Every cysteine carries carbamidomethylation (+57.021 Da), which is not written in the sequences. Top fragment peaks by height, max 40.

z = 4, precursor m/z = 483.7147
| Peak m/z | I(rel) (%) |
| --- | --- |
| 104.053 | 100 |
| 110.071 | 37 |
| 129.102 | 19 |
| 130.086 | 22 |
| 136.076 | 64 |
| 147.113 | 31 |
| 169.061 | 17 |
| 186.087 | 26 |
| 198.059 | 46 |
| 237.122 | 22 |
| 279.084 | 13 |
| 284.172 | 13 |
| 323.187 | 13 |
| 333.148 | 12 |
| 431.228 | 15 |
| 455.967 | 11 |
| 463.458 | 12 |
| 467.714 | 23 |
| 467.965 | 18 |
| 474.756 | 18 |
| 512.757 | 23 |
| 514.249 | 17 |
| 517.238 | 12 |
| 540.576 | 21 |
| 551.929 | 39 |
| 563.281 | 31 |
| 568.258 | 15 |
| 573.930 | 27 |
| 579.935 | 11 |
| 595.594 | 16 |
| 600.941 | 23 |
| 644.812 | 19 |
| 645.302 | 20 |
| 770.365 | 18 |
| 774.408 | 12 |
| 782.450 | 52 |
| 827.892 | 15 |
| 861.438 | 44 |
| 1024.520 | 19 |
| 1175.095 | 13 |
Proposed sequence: M[Oxidation]MNGGHYTYSENRVEK
Posterior probability: 0.50
Other possibilities: MM[Oxidation]NGGHYTYSENRVEK (0.45)
Localization is not certain.
Species: Homo sapiens
Fragment assignments (first sequence): 147.113 y1+, 323.187 y5++, 774.408 y6+, 861.438 y7+, 431.228 y7++, 1024.520 y8+, 512.757 y8++, 563.281 y9++, 644.812 y10++, 770.365 y13++, 551.929 y14+++, 279.084 b2+, 129.102 y1-H2O+, 130.086 y1-NH3+, 467.714 prec-CH4SO++++, 104.053 Imm-M, 110.071 Imm-H, 136.076 Imm-Y, 467.965 prec-CH4SO++++ M+1

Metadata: The material is from Homo sapiens. Digested with trypsin. Fragmentation was done with HCD.